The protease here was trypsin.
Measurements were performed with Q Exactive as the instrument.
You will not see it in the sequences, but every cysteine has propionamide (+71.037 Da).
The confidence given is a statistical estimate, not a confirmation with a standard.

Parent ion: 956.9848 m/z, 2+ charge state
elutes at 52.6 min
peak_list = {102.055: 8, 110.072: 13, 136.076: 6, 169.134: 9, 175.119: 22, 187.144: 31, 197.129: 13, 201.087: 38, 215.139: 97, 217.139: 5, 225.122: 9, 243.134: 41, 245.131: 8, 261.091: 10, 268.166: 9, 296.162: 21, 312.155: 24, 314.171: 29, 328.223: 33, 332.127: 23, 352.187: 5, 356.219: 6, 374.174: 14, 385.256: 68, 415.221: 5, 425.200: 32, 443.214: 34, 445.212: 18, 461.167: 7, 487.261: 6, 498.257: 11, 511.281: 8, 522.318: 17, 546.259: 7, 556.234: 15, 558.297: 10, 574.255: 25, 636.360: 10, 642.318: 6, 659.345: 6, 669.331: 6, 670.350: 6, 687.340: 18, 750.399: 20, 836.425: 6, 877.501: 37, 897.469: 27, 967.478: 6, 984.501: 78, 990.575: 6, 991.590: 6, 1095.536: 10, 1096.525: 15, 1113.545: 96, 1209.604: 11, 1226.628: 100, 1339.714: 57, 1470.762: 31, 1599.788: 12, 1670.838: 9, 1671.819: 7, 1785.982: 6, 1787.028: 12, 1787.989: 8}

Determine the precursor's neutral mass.
The expression (m/z − 1.00728) × 2 evaluates to 1911.955 Da.

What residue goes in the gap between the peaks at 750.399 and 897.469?
The step is 147.070; phenylalanine (F) has residue mass 147.068 and matches it.

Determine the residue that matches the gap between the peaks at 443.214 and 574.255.
Difference 131.041, in line with methionine (M) (residue mass 131.040).

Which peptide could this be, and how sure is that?
ELAEMLLESFNNHPLR (99%)

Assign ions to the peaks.
a1 102.055; imm. H 110.072; y1 175.119; int AE 201.087; a2 215.139; int ML-CO 217.139; b2-H2O 225.122; b2 243.134; int ML 245.131; int EM 261.091; b3-H2O 296.162; b3 314.171; int AEM 332.127; int LLE 356.219; int EML 374.174; y3 385.256; a4 415.221; b4-H2O 425.200; b4 443.214; int LAEM 445.212; int EMLL 487.261; y4 522.318; a5 546.259; b5 574.255; y5 636.360; a6 659.345; b6-H2O 669.331; b6 687.340; y6 750.399; y7 897.469; y8-NH3 967.478; y8 984.501; y9-H2O 1095.536; y9-NH3 1096.525; y9 1113.545; y10-NH3 1209.604; y10 1226.628; y11 1339.714; y12 1470.762; y13 1599.788; y14 1670.838